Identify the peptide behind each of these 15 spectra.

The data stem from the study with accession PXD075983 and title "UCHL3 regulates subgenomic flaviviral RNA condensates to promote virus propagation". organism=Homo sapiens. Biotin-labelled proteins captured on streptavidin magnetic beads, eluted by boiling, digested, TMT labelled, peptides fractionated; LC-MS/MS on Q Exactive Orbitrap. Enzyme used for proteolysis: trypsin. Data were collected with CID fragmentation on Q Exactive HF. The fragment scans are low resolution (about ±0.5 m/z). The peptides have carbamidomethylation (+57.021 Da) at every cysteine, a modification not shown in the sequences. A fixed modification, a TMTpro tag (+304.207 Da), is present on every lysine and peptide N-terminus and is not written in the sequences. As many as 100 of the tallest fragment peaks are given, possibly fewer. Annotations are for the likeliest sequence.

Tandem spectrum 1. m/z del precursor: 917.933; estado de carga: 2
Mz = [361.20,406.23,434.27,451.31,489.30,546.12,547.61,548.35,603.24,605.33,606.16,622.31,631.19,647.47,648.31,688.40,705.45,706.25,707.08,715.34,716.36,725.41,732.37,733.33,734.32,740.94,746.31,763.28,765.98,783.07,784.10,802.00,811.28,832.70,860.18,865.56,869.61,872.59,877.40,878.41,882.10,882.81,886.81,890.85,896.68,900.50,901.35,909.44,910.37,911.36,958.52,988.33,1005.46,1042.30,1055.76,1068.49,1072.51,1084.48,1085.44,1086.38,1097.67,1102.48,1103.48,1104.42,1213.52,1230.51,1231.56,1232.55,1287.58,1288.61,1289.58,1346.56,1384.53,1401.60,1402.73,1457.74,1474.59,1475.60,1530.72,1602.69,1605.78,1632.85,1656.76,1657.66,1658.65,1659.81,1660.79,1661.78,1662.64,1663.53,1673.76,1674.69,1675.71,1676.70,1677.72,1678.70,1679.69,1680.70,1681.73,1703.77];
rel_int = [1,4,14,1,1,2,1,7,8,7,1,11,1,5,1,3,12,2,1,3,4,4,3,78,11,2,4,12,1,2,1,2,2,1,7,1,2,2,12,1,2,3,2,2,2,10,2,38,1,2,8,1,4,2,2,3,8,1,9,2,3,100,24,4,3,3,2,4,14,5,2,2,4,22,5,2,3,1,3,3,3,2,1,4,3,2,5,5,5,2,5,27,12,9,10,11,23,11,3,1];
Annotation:
- y2, 361.20
- y3, 489.30
- y5, 603.24
- y6, 763.28
- y7, 877.40
- y8, 1005.46
- y9, 1102.48
- y10, 1230.51
- y11, 1287.58
- y12, 1401.60
- b1, 434.27
- b2, 548.35
- b3, 605.33
- b4, 733.33
- b6, 958.52
- b7, 1072.51
- b8, 1232.55
- b9, 1289.58
- b10, 1346.56
- b11, 1474.59
- b12, 1660.79
- y6-NH3, 746.31
- y9-NH3, 1085.44
- y10-NH3, 1213.52
- y12-NH3, 1384.53
- b4-H2O, 715.34
- b4-NH3, 716.36
- a1, 406.23
- a4, 705.45
- b3 iso1, 606.16
- b4 iso1, 734.32
- y7 iso1, 878.41
- y9-NH3 iso1, 1086.38
- y9 iso1, 1103.48
- y10 iso1, 1231.56
- y11 iso1, 1288.61
- y12 iso1, 1402.73
- b11 iso1, 1475.60
- b12 iso1, 1661.78
Top candidate: ENGQPQNCGGQWR
Confidence: 99%
Species: Homo sapiens | Residues whose order the peaks leave open: none

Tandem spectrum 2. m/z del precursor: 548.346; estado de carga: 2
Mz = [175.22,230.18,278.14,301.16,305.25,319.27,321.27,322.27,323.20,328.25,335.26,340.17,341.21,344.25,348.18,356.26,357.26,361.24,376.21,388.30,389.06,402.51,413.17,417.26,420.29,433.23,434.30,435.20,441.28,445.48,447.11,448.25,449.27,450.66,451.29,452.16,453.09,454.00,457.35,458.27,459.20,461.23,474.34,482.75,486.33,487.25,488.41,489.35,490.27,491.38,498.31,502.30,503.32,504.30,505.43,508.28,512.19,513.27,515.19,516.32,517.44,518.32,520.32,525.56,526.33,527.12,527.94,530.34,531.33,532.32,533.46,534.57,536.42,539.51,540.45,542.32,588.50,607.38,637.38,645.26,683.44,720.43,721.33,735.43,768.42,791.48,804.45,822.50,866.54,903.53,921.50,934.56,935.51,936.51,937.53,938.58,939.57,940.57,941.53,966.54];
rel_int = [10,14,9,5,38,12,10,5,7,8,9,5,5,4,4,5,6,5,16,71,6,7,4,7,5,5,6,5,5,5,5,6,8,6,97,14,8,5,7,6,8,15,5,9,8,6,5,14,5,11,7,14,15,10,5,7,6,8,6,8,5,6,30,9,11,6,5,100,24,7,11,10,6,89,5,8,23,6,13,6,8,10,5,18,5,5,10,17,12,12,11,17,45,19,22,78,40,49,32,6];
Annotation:
- y1, 175.22
- y3, 361.24
- y4, 508.28
- y5, 607.38
- y6, 720.43
- b1, 376.21
- b2, 489.35
- b3, 588.50
- b4, 735.43
- b5, 822.50
- b6, 921.50
- y3-NH3, 344.25
- b5-H2O, 804.45
- b6-H2O, 903.53
- a1, 348.18
- prec-H2O 2+, 539.51
- y6 iso1, 721.33
Top candidate: ALVFSVR
Confidence: 98%
Species: Homo sapiens | Residues whose order the peaks leave open: none

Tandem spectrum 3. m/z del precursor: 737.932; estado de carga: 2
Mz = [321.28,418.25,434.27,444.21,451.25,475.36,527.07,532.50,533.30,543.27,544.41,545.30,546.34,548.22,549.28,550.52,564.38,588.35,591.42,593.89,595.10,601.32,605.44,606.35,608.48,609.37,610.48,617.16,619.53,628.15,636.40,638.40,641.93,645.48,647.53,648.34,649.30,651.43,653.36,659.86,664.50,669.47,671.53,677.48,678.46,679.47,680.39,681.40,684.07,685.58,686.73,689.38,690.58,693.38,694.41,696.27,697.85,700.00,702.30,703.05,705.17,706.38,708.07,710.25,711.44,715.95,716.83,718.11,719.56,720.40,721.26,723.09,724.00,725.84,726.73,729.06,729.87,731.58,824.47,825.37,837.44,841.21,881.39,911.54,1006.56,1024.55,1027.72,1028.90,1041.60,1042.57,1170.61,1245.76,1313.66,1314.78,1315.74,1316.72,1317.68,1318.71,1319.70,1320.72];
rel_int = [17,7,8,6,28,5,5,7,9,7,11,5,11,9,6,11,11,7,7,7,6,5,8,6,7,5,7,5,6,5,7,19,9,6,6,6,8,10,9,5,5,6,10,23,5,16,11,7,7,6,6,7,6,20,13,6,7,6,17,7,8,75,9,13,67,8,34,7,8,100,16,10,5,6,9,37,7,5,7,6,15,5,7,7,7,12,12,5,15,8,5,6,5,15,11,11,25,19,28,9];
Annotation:
- y1, 451.25
- y2, 564.38
- y3, 651.43
- y4, 837.44
- y6, 1041.60
- b1, 434.27
- b3, 638.40
- b4, 824.47
- b5, 911.54
- b6, 1024.55
- y2-H2O, 546.34
- b6-H2O, 1006.56
- prec-H2O 2+, 729.06
- y6 iso1, 1042.57
Top candidate: EGFWSLK
Confidence: 90%
Species: Homo sapiens | Residues whose order the peaks leave open: G2-F3

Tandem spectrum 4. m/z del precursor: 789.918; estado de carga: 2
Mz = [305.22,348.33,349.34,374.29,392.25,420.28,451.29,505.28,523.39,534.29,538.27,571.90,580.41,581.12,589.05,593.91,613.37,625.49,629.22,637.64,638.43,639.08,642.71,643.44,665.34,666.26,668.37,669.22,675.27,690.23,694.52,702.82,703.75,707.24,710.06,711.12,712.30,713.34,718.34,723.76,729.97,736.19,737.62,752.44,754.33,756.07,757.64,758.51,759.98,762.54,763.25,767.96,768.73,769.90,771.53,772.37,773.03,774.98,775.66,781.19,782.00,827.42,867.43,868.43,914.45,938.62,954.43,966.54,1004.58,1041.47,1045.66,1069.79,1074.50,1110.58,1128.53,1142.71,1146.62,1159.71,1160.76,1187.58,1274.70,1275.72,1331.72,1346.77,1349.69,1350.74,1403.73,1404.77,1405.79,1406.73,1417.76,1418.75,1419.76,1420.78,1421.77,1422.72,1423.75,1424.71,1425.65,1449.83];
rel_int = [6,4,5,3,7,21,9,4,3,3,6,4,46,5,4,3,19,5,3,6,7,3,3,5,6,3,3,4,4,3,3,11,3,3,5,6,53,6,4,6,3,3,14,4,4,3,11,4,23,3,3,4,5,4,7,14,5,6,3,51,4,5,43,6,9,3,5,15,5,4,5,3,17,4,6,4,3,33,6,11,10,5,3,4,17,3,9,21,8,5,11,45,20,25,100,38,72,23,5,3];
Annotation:
- y1, 451.29
- y2, 538.27
- y3, 625.49
- y4, 712.30
- y5, 827.42
- y6, 914.45
- y7, 1074.50
- y8, 1187.58
- b1, 392.25
- b2, 505.28
- b3, 665.34
- b4, 752.44
- b5, 867.43
- b6, 954.43
- b7, 1041.47
- b8, 1128.53
- b8-H2O, 1110.58
- prec-H2O 2+, 781.19
- b3 iso1, 666.26
- y4 iso1, 713.34
- b5 iso1, 868.43
Top candidate: SICSDSSSK
Confidence: 99%
Species: Homo sapiens | Residues whose order the peaks leave open: none

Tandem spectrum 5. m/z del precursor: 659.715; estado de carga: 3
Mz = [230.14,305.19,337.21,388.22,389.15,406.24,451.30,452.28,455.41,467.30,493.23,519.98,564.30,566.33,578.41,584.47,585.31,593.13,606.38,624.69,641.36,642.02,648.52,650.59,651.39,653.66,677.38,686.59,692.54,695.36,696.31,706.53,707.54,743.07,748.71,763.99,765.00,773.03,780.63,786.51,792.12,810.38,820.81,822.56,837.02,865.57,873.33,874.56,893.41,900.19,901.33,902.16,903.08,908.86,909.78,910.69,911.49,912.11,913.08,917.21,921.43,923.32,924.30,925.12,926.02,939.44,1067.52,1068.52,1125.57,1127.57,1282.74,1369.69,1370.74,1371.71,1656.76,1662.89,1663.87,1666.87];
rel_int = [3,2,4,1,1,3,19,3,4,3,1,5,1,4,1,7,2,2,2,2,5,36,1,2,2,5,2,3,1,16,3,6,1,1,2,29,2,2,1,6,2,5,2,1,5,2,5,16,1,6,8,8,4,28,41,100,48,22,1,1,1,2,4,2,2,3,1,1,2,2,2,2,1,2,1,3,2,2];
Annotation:
- y1, 451.30
- y2, 566.33
- y3, 695.36
- y4, 810.38
- y5, 939.44
- y6, 1371.71
- y6 2+, 686.59
- y8 2+, 786.51
- b1, 406.24
- b4 2+, 519.98
- b5 2+, 584.47
- b6, 1282.74
- b6 2+, 642.02
- b7 2+, 706.53
- b8 2+, 763.99
- y1 iso1, 452.28
- y3 iso1, 696.31
Top candidate: TSLKEDEDK
Confidence: 99%
Species: Homo sapiens | Residues whose order the peaks leave open: S2-L3

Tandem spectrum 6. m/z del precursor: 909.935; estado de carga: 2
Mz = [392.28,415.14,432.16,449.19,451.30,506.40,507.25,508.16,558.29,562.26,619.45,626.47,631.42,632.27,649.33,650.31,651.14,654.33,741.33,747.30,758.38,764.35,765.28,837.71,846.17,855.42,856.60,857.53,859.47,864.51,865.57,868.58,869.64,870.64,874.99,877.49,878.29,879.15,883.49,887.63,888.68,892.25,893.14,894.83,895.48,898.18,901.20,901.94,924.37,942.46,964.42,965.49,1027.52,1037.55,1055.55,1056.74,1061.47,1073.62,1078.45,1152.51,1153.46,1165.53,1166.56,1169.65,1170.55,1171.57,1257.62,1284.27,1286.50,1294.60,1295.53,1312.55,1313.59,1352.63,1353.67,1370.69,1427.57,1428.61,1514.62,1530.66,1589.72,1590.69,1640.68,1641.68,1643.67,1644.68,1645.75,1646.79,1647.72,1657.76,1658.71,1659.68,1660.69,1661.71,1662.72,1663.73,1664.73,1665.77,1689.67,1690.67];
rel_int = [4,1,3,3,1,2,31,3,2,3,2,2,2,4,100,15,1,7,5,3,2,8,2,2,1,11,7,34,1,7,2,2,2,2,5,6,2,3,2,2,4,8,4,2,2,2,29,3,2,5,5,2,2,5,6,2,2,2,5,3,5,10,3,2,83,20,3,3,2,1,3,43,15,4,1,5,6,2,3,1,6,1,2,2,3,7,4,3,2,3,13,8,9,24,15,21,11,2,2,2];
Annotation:
- y3, 449.19
- y4, 562.26
- y5, 649.33
- y6, 764.35
- y7, 877.49
- y8, 964.42
- y9, 1078.45
- y10, 1165.53
- y11, 1312.55
- y12, 1427.57
- b1, 392.28
- b2, 507.25
- b3, 654.33
- b4, 741.33
- b5, 855.42
- b6, 942.46
- b7, 1055.55
- b8, 1170.55
- b9, 1257.62
- b10, 1370.69
- b11, 1530.66
- b12, 1644.68
- y3-NH3, 432.16
- y5-NH3, 632.27
- y6-NH3, 747.30
- y9-NH3, 1061.47
- y11-NH3, 1295.53
- b7-H2O, 1037.55
- b8-H2O, 1152.51
- b8-NH3, 1153.46
- b10-H2O, 1352.63
- prec-H2O 2+, 901.20
- b2 iso1, 508.16
- y5 iso1, 650.31
- y6 iso1, 765.28
- b5 iso1, 856.60
- y7 iso1, 878.29
- y8 iso1, 965.49
- b7 iso1, 1056.74
- y10 iso1, 1166.56
- b8 iso1, 1171.57
- y11 iso1, 1313.59
- y12 iso1, 1428.61
- b12 iso1, 1645.75
Top candidate: SDFSNSLDSLCNR
Confidence: 99%
Species: Homo sapiens | Residues whose order the peaks leave open: none

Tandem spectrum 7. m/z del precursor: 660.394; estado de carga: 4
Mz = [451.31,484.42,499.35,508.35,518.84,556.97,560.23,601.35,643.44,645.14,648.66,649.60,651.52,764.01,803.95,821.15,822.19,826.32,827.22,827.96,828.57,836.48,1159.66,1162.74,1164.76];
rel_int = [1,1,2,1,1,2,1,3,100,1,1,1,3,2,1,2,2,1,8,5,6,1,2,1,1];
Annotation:
- y4 2+, 556.97
- b8 2+, 764.01
Top candidate: KTEAYLPDDKNK
Confidence: 90%
Species: Homo sapiens | Residues whose order the peaks leave open: K1-D8, D9-K12

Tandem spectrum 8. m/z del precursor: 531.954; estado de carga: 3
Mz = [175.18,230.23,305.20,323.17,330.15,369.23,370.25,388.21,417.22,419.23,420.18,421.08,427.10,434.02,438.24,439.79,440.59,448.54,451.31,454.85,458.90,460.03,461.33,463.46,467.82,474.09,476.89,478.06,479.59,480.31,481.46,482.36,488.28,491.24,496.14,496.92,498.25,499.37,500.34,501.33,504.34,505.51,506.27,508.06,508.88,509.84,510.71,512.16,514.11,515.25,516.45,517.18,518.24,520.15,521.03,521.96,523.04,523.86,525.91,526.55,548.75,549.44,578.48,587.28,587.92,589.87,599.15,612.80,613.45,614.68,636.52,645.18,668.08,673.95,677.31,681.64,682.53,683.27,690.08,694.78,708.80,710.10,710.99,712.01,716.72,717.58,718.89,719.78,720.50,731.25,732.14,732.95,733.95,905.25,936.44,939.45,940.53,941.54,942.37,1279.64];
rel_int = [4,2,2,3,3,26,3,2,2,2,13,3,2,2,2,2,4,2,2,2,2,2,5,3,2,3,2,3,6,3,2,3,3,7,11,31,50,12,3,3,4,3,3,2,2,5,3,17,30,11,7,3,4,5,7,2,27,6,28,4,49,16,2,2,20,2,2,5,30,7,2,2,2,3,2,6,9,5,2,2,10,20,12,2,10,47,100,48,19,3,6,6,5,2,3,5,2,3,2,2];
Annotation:
- y1, 175.18
- y3, 369.23
- y4, 498.25
- y6 2+, 523.04
- y7 2+, 587.92
- b1, 420.18
- b4 2+, 548.75
- b7 2+, 710.10
- b5 2+ or y5, 613.45
- prec-H2O 3+, 525.91
- y3 iso1, 370.25
- b1 iso1, 421.08
- y4 iso1, 499.37
Top candidate: DEKDEHGR
Confidence: 99%
Species: Homo sapiens | Residues whose order the peaks leave open: K3-D4, H6-G7

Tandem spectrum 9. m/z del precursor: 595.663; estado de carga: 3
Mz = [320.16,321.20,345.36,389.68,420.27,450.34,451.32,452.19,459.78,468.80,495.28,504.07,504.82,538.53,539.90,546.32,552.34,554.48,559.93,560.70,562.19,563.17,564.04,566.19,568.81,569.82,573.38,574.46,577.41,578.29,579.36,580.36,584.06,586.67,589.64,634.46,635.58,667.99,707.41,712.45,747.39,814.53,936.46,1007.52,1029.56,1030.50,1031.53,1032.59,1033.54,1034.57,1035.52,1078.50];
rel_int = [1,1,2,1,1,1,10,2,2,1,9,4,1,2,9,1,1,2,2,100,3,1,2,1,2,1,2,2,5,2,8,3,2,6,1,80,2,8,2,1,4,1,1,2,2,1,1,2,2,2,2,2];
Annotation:
- y1, 451.32
- y2, 579.36
- y3, 707.41
- b7, 1078.50
- b7 2+, 539.90
- b9 2+, 667.99
- b6-H2O 2+, 495.28
- y1 iso1, 452.19
- y2 iso1, 580.36
Top candidate: LQCETAAQQK
Confidence: 90%
Species: Homo sapiens | Residues whose order the peaks leave open: L1-A7

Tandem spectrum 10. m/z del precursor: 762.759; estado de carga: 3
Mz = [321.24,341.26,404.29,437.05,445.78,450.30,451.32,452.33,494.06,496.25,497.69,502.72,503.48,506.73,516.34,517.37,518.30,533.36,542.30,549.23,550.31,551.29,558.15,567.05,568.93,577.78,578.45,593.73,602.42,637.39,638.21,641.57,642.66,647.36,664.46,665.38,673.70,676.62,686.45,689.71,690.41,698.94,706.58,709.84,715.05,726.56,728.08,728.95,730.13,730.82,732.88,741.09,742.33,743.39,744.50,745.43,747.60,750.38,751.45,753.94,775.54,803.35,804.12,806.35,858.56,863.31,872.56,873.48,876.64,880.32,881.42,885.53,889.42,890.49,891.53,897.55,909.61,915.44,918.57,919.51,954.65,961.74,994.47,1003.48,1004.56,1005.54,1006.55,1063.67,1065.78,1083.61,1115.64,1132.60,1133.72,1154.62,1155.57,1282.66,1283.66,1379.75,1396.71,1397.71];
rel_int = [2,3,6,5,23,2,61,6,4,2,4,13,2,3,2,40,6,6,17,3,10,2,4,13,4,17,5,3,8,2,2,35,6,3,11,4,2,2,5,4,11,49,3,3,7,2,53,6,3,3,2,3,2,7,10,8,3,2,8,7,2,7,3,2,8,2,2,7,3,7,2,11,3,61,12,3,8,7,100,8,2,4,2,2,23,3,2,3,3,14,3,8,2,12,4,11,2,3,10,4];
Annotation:
- y1, 451.32
- y2, 550.31
- y3, 664.46
- y5, 890.49
- y5 2+, 445.78
- y6, 1004.56
- y6 2+, 502.72
- y7, 1132.60
- y7 2+, 567.05
- y8 2+, 602.42
- y10 2+, 686.45
- y11 2+, 715.05
- y14 2+, 885.53
- b1, 404.29
- b2, 517.37
- b4, 743.39
- b5, 858.56
- b6, 915.44
- b8, 1083.61
- b8 2+, 542.30
- b9, 1154.62
- b9 2+, 577.78
- b10, 1282.66
- b10 2+, 641.57
- b11, 1396.71
- b11 2+, 698.94
- b15 2+, 918.57
- y3-NH3, 647.36
- y5-NH3, 873.48
- b15-H2O 2+, 909.61
- y1 iso1, 452.33
- b2 iso1, 518.30
- y2 iso1, 551.29
- y3 iso1, 665.38
- y5 iso1, 891.53
- y6 iso1, 1005.54
- y7 iso1, 1133.72
- b9 iso1, 1155.57
- b10 iso1, 1283.66
- b11 iso1, 1397.71
Top candidate: VIPEDGPAAQNPENVK
Confidence: 99%
Species: Homo sapiens | Residues whose order the peaks leave open: P3-E4, P7-A8, P12-E13

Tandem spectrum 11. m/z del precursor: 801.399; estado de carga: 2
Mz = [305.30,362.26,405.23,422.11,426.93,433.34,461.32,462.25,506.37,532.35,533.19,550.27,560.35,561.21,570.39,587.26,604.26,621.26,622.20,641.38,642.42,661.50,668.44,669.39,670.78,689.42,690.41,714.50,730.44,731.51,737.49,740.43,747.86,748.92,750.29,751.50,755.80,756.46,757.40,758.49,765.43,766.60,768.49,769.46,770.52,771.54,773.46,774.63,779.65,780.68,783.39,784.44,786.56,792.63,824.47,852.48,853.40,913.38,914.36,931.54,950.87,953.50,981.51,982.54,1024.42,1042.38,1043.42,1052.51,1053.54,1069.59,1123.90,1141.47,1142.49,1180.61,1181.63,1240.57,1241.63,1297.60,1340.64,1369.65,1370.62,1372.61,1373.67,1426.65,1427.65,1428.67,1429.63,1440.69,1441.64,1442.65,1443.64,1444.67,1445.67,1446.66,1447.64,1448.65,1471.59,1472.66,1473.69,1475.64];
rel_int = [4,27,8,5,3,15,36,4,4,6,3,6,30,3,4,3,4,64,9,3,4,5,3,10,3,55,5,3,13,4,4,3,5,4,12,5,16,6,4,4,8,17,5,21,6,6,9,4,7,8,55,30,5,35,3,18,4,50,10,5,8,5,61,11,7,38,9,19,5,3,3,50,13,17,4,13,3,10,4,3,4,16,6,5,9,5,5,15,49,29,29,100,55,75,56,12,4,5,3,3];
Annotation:
- y3, 422.11
- y4, 550.27
- y5, 621.26
- y6, 750.29
- y7, 913.38
- y8, 1042.38
- y9, 1141.47
- y10, 1240.57
- b1, 362.26
- b2, 461.32
- b3, 560.35
- b4, 689.42
- b5, 852.48
- b6, 981.51
- b7, 1052.51
- b8, 1180.61
- b9, 1340.64
- b10, 1427.65
- y3-NH3, 405.23
- y5-NH3, 604.26
- y8-H2O, 1024.42
- a2, 433.34
- a3, 532.35
- a4, 661.50
- a5, 824.47
- a6, 953.50
- prec-H2O 2+, 792.63
- b2 iso1, 462.25
- b3 iso1, 561.21
- y5 iso1, 622.20
- b4 iso1, 690.41
- b5 iso1, 853.40
- y7 iso1, 914.36
- b6 iso1, 982.54
- y8 iso1, 1043.42
- b7 iso1, 1053.54
- y9 iso1, 1142.49
- b8 iso1, 1181.63
- y10 iso1, 1241.63
- b10 iso1, 1428.67
Top candidate: GVVEYEAQCSR
Confidence: 99%
Species: Homo sapiens | Residues whose order the peaks leave open: none

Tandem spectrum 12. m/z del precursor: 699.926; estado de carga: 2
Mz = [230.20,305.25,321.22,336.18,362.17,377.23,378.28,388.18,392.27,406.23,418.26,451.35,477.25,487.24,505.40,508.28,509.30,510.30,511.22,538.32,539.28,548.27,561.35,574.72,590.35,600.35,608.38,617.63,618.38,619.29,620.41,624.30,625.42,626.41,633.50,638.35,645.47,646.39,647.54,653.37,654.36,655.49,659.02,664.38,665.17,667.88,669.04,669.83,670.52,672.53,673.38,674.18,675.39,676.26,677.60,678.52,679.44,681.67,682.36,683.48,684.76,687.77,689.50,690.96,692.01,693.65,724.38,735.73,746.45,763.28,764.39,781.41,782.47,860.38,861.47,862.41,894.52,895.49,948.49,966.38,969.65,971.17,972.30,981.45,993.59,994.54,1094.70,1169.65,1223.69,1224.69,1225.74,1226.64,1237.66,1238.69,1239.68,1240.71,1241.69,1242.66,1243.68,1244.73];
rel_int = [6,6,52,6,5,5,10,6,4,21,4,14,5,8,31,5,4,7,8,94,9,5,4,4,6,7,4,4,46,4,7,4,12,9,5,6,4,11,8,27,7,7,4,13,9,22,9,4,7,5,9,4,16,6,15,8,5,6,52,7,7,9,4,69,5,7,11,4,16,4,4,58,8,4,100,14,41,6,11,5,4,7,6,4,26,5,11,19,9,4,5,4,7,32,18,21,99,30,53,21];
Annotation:
- y1, 451.35
- y2, 538.32
- y3, 653.37
- y4, 724.38
- y5, 781.41
- y6, 894.52
- y7, 993.59
- b1, 406.23
- b2, 505.40
- b3, 618.38
- b4, 675.39
- b5, 746.45
- b6, 861.47
- b7, 948.49
- b2-H2O, 487.24
- b3-H2O, 600.35
- a1, 378.28
- a2, 477.25
- a3, 590.35
- prec-H2O 2+, 690.96
- y2 iso1, 539.28
- b3 iso1, 619.29
- y3 iso1, 654.36
- b4 iso1, 676.26
- y5 iso1, 782.47
- b6 iso1, 862.41
- y6 iso1, 895.49
- y7 iso1, 994.54
Top candidate: TVLGADSK
Confidence: 99%
Species: Homo sapiens | Residues whose order the peaks leave open: none

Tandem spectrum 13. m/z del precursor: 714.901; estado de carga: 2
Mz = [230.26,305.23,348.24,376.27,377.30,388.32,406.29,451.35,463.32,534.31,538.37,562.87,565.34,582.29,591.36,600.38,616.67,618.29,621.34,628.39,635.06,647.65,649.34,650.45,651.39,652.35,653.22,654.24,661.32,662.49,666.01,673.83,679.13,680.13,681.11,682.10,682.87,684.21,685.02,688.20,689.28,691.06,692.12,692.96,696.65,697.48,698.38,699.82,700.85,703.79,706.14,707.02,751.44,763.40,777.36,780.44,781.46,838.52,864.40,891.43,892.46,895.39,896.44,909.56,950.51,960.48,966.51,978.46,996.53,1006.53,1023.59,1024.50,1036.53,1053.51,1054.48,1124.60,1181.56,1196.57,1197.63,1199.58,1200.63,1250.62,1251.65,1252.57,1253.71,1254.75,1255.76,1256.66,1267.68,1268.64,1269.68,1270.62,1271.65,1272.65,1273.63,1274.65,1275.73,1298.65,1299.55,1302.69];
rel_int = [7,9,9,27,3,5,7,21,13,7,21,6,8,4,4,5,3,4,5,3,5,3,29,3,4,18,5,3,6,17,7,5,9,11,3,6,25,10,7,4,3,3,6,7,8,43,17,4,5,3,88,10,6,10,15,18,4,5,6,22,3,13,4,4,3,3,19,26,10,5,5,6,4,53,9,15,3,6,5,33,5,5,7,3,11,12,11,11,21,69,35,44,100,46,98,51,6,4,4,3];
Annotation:
- y1, 451.35
- y2, 538.37
- y3, 652.35
- y4, 780.44
- y5, 909.56
- y6, 966.51
- y7, 1053.51
- b1, 376.27
- b2, 463.32
- b4, 649.34
- b5, 777.36
- b6, 891.43
- b7, 978.46
- y4-NH3, 763.40
- y7-NH3, 1036.53
- b7-H2O, 960.48
- a1, 348.24
- a4, 621.34
- a7, 950.51
- prec-H2O 2+, 706.14
- b1 iso1, 377.30
- b4 iso1, 650.45
- y3 iso1, 653.22
- y4 iso1, 781.46
- y7 iso1, 1054.48
Top candidate: ASGEQNSK
Confidence: 99%
Species: Homo sapiens | Residues whose order the peaks leave open: none

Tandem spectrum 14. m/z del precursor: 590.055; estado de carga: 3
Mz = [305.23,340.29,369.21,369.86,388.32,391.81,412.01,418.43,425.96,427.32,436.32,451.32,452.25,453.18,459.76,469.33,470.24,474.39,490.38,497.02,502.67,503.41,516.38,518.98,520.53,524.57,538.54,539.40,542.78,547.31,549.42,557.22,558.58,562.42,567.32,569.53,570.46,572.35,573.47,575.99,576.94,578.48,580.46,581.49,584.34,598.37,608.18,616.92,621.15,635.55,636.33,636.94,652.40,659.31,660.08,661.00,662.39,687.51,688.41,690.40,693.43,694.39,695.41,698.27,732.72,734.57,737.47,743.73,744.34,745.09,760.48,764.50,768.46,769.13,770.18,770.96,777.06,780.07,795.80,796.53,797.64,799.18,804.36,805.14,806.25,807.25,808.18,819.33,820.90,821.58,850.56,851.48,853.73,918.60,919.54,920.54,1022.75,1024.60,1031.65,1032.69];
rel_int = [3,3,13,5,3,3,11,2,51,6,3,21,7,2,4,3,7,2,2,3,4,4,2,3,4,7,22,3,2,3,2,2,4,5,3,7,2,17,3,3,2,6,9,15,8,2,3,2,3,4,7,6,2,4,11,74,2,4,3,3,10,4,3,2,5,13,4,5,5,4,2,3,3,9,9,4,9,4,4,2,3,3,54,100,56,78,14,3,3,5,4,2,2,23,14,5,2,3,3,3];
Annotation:
- y1, 451.32
- y2, 580.46
- y5, 918.60
- y6, 1031.65
- b1, 737.47
- b1 2+, 369.21
- b2, 850.56
- b2 2+, 425.96
- y1 iso1, 452.25
- b2 iso1, 851.48
- y5 iso1, 919.54
Top candidate: KLLPQEK
Confidence: 90%
Species: Homo sapiens | Residues whose order the peaks leave open: L3-Q5

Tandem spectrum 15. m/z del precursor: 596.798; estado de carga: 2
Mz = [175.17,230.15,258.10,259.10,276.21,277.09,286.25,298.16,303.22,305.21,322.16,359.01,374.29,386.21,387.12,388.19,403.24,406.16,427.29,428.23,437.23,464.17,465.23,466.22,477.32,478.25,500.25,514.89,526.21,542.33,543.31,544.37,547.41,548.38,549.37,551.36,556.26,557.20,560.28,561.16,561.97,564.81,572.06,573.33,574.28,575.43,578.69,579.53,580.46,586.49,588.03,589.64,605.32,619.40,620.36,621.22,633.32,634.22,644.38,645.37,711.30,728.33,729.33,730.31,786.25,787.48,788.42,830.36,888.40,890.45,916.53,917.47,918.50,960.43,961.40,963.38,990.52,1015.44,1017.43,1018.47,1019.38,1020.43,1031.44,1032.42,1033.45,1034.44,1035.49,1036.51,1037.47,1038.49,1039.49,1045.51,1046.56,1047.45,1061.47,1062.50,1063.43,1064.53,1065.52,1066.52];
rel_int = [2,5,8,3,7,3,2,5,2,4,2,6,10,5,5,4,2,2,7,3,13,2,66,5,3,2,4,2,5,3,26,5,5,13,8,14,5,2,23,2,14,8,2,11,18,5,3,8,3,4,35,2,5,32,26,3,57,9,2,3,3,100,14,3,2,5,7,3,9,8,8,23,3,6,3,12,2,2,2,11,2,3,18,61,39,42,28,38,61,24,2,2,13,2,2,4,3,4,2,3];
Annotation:
- y1, 175.17
- y2, 303.22
- y4, 560.28
- y6, 728.33
- b1, 465.23
- b3, 633.32
- b5, 890.45
- b6, 1018.47
- y4-NH3, 543.31
- y6-NH3, 711.30
- a1, 437.23
- a3, 605.32
- a6, 990.52
- prec-H2O 2+, 588.03
- b1 iso1, 466.22
- y4 iso1, 561.16
- b3 iso1, 634.22
- y6 iso1, 729.33
- b6 iso1, 1019.38
Top candidate: CPAPCQR
Confidence: 98%
Species: Homo sapiens | Residues whose order the peaks leave open: P2-A3, P4-C5